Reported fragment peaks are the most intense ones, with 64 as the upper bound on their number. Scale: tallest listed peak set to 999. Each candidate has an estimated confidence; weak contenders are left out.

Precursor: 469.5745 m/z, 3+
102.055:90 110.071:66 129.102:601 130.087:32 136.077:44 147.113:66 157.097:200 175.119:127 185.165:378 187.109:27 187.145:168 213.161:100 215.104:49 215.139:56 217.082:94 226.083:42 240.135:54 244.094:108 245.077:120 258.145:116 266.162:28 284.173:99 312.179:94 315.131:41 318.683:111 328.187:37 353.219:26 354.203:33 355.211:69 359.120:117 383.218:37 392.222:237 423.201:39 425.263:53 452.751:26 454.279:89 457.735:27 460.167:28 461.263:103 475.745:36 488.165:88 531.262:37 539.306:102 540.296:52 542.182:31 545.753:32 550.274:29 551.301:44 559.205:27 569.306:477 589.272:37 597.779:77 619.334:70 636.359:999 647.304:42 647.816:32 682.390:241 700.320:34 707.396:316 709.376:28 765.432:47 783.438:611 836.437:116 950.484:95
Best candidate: IVDENEAPNLHR
Match confidence: 0.99
Molecular formula: C59H95N19O21 | Calculated monoisotopic mass: 1405.6950 Da | Precursor error: +4.7 ppm | Share of listed intensity explained: 43% | Source protein: Protease HtpX homolog (htpX, Q6M072) | Residues: 59-70 | Species: Methanococcus maripaludis | Measured neutral mass: 1405.702 Da | Stretches of unproven order: I1-V2
Marked peaks:
102.055 → imm. E
110.071 → imm. H
175.119 → y1
185.165 → a2
213.161 → b2
312.179 → y2
315.131 → internal NEA
318.683 → y5++
328.187 → b3
354.203 → y6++
359.120 → internal DEN
425.263 → y3
475.745 → y8++
488.165 → internal DENE
531.262 → y9-H2O++
539.306 → y4
589.272 → y10-NH3++
597.779 → y10++
619.334 → y5-NH3
636.359 → y5
700.320 → b6
707.396 → y6
836.437 → y7
950.484 → y8
Probably co-isolated: GVTIDVAHK, charge 2, m/z 470.27; its peaks: y1 147.113, b2 157.097, b3 258.145, y2 284.173, y3 355.211, y4 454.279, y5 569.306, y6 682.390, y7 783.438

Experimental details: Organisms in this study: Nitratidesulfovibrio vulgaris str. Hildenborough and Methanococcus maripaludis S2. Recorded for this sample: treatment: monoculture; material: whole cells; medium: CCMA medium, anaerobic, 37 °C; time: stationary phase. Proteins were cut into peptides with trypsin. How were the spectra acquired? On Orbitrap Exploris 480, using HCD.